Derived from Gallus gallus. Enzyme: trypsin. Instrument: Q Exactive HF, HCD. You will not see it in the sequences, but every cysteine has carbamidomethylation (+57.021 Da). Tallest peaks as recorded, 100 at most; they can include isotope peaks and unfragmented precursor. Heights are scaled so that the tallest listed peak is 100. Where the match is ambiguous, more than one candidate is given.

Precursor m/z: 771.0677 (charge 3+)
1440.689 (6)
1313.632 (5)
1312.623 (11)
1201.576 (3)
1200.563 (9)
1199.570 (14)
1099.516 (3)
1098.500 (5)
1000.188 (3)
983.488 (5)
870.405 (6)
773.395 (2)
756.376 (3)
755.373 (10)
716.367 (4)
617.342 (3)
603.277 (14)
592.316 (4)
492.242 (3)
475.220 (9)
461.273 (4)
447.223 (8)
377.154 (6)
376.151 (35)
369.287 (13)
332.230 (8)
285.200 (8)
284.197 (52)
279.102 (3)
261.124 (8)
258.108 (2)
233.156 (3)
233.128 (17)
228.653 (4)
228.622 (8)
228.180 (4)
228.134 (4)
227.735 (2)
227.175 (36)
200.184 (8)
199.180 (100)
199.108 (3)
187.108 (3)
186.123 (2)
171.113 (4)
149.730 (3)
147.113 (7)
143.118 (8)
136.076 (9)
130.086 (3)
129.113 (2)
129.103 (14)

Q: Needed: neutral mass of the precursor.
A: 2310.181 Da, found by subtracting 1.00728 from the m/z and multiplying the difference by 3.

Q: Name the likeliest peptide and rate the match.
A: LIGLPYDVQITDIDYMEGKK
Match confidence: secure

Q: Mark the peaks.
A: 129.103 (y1-H2O) | 130.086 (y1-NH3) | 136.076 (Y immonium) | 143.118 (internal IG-CO) | 147.113 (y1) | 171.113 (internal IG) | 186.123 (internal GK) | 199.180 (a2) | 200.184 (a2 isotope) | 227.175 (b2) | 228.134 (internal VQ) | 228.180 (b2 isotope) | 233.128 (internal PY-CO) | 261.124 (internal PY) | 284.197 (b3) | 285.200 (b3 isotope) | 332.230 (y3) | 376.151 (internal PYD) | 377.154 (internal PYD isotope) | 461.273 (y4) | 475.220 (internal PYDV) | 492.242 (y8 2+) | 592.316 (y5) | 603.277 (internal PYDVQ) | 716.367 (internal PYDVQI) | 755.373 (y6) | 756.376 (y6 isotope) | 870.405 (y7) | 983.488 (y8) | 1098.500 (y9) | 1199.570 (y10) | 1200.563 (y10 isotope) | 1201.576 (y10 2nd isotope) | 1312.623 (y11) | 1313.632 (y11 isotope) | 1440.689 (y12)